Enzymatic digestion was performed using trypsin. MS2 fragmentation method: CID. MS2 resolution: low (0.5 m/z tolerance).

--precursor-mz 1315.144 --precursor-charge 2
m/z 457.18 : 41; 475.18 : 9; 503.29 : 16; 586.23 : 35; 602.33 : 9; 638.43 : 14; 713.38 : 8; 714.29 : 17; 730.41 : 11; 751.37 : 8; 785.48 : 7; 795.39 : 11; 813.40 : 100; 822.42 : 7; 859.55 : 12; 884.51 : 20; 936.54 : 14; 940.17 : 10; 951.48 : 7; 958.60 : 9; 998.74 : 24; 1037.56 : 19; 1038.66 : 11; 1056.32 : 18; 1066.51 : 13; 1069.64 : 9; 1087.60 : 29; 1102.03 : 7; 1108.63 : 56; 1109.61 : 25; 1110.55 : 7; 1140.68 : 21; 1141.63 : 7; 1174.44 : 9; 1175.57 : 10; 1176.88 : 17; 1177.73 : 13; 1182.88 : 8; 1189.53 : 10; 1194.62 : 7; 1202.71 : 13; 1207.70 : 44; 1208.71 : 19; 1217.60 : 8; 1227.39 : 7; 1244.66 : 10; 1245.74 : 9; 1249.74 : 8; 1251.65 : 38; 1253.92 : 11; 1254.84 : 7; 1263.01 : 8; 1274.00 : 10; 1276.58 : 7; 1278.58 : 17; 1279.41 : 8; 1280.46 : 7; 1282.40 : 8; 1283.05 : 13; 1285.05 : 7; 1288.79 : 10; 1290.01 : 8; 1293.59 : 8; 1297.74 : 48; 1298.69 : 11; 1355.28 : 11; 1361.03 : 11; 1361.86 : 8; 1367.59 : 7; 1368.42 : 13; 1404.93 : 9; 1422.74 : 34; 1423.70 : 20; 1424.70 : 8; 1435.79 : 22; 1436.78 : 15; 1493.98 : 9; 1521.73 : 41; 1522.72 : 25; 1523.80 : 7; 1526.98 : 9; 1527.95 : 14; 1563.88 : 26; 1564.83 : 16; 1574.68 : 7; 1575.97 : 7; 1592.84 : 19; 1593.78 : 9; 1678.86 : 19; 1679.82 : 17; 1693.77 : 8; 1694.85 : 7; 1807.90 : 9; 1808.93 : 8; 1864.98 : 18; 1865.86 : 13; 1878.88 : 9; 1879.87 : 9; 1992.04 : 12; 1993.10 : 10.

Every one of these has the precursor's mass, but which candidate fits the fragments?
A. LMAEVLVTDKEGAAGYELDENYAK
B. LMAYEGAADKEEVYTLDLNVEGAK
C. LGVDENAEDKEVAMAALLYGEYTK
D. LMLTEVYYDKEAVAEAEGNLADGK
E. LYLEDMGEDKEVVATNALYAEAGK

The answer is LYLEDMGEDKEVVATNALYAEAGK, option E.

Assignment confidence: 0.99
Peaks accounted for:
mz,ion
1108.63,y11
1207.70,y12
1521.73,b13
1422.74,b12
1563.88,y15
1109.61,y11 iso1
1522.72,b13 iso1
998.74,y19²⁺
1435.79,y14
1423.70,b12 iso1
1037.56,y10
1592.84,b14
1208.71,y12 iso1
1678.86,y16
1864.98,y18
1056.32,y20²⁺
1679.82,y16 iso1
1564.83,y15 iso1
1436.78,y14 iso1
638.43,y6
936.54,y9
1066.51,b9
1865.86,y18 iso1
1992.04,b18
1038.66,y10 iso1
1993.10,b18 iso1
940.17,b17²⁺
1807.90,b16 or y17
475.18,y5
1878.88,b17
1593.78,b14 iso1
1879.87,b17 iso1
751.37,y7
1693.77,b15
1194.62,b10
1574.68,b14-H2O
1694.85,b15 iso1
951.48,b8